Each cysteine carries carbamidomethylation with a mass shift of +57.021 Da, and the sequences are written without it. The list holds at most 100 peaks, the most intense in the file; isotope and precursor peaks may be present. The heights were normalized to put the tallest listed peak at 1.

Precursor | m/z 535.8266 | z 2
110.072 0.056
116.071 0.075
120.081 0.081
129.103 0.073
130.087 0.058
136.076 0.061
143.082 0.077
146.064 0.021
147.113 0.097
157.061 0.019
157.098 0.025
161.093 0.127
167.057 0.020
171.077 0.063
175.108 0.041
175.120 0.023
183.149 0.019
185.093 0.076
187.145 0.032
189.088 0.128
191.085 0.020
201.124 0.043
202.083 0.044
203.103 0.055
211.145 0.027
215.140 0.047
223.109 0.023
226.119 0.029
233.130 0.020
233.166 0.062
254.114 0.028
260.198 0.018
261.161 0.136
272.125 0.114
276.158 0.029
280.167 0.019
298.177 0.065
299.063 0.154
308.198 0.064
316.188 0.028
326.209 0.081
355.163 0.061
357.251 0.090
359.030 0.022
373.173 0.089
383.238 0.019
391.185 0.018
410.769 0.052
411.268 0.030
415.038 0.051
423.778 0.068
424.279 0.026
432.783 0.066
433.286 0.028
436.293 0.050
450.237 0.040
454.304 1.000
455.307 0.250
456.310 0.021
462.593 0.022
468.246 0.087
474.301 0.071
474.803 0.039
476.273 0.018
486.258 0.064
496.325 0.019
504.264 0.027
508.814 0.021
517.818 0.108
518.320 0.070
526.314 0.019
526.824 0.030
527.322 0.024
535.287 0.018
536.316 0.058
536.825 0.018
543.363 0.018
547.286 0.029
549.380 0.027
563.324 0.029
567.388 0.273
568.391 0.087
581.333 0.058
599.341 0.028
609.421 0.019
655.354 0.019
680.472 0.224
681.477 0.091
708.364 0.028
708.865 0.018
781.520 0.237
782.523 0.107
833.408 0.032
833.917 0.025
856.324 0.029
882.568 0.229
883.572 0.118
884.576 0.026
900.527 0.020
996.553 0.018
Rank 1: STTTLLPPIK (0.99)
Modifications: none; Calculated monoisotopic mass: 1069.6383 Da; Precursor error: +0.3 ppm; Explained intensity: 64%; Cleavages seen: 8 of 9; Species: Homo sapiens; Residues whose order the peaks leave open: S1-T2
Marked peaks: 129.103 is y1-H2O, 130.087 is y1-NH3, 147.113 is y1, 161.093 is a2, 171.077 is b2-H2O, 175.108 is internal-TT-CO, 183.149 is internal-LP-CO, 185.093 is internal-TT-H2O, 187.145 is internal-TL-CO, 189.088 is b2, 203.103 is internal-TT, 211.145 is internal-LP, 215.140 is internal-TL, 260.198 is y2, 272.125 is b3-H2O, 298.177 is internal-TTL-H2O, 308.198 is internal-LPP, 316.188 is internal-TTL, 357.251 is y3, 373.173 is b4-H2O, 391.185 is b4, 432.783 is y8-H2O++, 433.286 is y8-H2O++ isotope, 436.293 is y4-H2O, 454.304 is y4, 455.307 is y4 isotope, 456.310 is y4 2nd isotope, 476.273 is a5, 486.258 is b5-H2O, 504.264 is b5, 526.824 is p-H2O++, 527.322 is p-H2O++ isotope, 567.388 is y5, 568.391 is y5 isotope, 599.341 is b6-H2O, 680.472 is y6, 681.477 is y6 isotope, 781.520 is y7, 782.523 is y7 isotope, 882.568 is y8, 883.572 is y8 isotope, 884.576 is y8 2nd isotope

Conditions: Source species: Homo sapiens. Fragment ions were generated by HCD.